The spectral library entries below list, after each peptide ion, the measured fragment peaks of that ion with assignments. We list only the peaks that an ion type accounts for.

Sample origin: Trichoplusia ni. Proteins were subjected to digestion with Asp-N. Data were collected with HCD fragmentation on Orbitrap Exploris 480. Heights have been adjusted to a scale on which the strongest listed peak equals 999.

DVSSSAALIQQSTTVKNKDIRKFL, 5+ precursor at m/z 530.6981
120.08 ... 82 [F immonium]
132.10 ... 43 [y1]
147.08 ... 89 [int(SS-CO)]
159.08 ... 53 [int(SA)]
175.07 ... 60 [int(SS)]
185.13 ... 49 [int(AL)]
187.11 ... 999 [a2]
215.10 ... 233 [b2]
242.15 ... 61 [int(IQ)]
338.73 ... 152 [y5^2]
343.20 ... 48 [int(SAAL)]
517.31 ... 58 [y8^2]
560.00 ... 41 [y14^3]
581.36 ... 42 [y9^2]
602.68 ... 53 [y15^3]
618.27 ... 88 [b7]
640.38 ... 61 [y16^3]
676.45 ... 115 [y5]
681.42 ... 62 [y11^2]
731.94 ... 74 [y12^2]
732.44 ... 77 [y12^2+i]
775.46 ... 232 [y13^2]
791.48 ... 84 [y6]
830.98 ... 86 [y14-NH3^2]
839.49 ... 218 [y14^2]
894.51 ... 46 [y15-H2O^2]
895.00 ... 167 [y15-NH3^2]
903.52 ... 99 [y15^2]
904.02 ... 175 [y15^2+i]
960.06 ... 65 [y16^2]
960.56 ... 87 [y16^2+i]
1033.62 ... 47 [y8]
1161.72 ... 44 [y9]
Estimated confidence: 99%